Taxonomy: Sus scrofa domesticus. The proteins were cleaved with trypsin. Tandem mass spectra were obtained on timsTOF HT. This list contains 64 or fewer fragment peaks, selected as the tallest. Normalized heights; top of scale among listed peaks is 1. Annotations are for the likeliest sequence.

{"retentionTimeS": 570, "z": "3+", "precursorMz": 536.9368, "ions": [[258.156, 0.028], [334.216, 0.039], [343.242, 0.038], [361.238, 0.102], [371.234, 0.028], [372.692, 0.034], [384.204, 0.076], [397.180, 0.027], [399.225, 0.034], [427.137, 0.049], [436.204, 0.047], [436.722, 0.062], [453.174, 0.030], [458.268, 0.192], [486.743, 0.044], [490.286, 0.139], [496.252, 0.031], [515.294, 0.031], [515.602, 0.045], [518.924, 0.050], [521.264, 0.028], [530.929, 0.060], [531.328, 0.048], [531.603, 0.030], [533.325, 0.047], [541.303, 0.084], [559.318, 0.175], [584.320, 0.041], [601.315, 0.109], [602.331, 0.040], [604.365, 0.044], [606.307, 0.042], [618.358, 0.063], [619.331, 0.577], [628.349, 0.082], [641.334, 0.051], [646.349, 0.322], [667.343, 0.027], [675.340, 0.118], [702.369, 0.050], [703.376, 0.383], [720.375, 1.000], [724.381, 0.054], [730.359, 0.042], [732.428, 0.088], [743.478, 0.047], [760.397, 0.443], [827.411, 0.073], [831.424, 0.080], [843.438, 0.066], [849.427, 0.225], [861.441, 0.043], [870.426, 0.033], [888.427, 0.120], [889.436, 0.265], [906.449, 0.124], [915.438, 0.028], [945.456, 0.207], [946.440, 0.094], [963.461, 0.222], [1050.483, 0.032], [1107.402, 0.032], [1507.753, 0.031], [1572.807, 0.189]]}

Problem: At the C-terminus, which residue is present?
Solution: Lysine, i.e. K.

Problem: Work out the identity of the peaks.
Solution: b_2 = 258.16, a_3 = 343.24, y_3 = 361.24, b_3 = 371.23, b_4 = 458.27, b_10-H2O++ = 486.74, y_4 = 490.29, precursor-H2O+++ = 530.93, b_5-H2O = 541.30, b_5 = 559.32, y_5-H2O = 601.32, a_6 = 618.36, y_5 = 619.33, b_6-H2O = 628.35, b_6 = 646.35, y_6-H2O = 702.37, b_7 = 703.38, y_6 = 720.38, b_8 = 760.40, y_7-H2O = 831.42, y_7 = 849.43, a_9 = 861.44, y_8-H2O = 888.43, b_9 = 889.44, y_8 = 906.45, y_9-H2O = 945.46, y_9-NH3 = 946.44, y_9 = 963.46, y_10 = 1050.48, y_14 = 1507.75

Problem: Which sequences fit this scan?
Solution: TRISTSGGETEETLK, 99%

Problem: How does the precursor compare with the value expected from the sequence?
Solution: Error -7.2 ppm vs. calculated m/z 536.9407.

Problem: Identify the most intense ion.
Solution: m/z 720.375 represents y_6, namely the last 6 residues (TEETLK), charge 1+.

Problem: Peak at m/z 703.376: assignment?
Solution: The signal at m/z 703.376 corresponds to b_7, namely the first 7 residues (TRISTSG), charge 1+.

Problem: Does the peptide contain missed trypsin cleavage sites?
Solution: Cleavage was missed after R2, for a total of 1.